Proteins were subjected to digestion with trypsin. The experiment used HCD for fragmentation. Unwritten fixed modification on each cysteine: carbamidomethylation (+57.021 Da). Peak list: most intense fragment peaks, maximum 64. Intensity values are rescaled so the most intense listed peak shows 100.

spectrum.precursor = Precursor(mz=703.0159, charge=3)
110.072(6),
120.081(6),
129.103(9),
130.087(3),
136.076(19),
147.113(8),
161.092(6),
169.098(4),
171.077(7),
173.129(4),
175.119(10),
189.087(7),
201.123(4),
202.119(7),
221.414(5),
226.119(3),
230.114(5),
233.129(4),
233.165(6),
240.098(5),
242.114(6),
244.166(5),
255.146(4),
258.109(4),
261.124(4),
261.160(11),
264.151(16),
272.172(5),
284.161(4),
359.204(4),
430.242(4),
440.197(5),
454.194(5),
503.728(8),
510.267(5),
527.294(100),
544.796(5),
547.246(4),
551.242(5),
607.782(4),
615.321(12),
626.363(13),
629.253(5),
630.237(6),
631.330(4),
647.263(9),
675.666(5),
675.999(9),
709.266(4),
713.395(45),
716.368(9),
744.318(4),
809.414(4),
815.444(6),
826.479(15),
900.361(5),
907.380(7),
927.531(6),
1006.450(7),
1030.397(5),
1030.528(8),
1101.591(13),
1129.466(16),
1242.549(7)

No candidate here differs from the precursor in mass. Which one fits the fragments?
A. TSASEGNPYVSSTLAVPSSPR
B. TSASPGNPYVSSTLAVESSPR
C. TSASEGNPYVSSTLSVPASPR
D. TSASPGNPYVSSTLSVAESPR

C, TSASEGNPYVSSTLSVPASPR. Tally of matched b and y ions: 12 for A, 4 for B, 16 for C and 4 for D.

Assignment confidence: very strong, 99%
Fragment ions: 136.076 (Y immonium); 161.092 (a2); 169.098 (internal PA); 171.077 (b2-H2O); 173.129 (internal LS-CO); 175.119 (y1); 189.087 (b2); 201.123 (internal LS); 233.129 (internal PY-CO); 242.114 (b3-H2O); 255.146 (y2-NH3); 261.124 (internal PY); 264.151 (y5^2); 272.172 (y2); 284.161 (internal SVP); 359.204 (y3); 430.242 (y4); 510.267 (y5-NH3); 527.294 (y5); 626.363 (y6); 629.253 (b7-H2O); 630.237 (b7-NH3); 647.263 (b7); 713.395 (y7); 744.318 (b8); 826.479 (y8); 907.380 (b9); 927.531 (y9); 1006.450 (b10); 1101.591 (y11)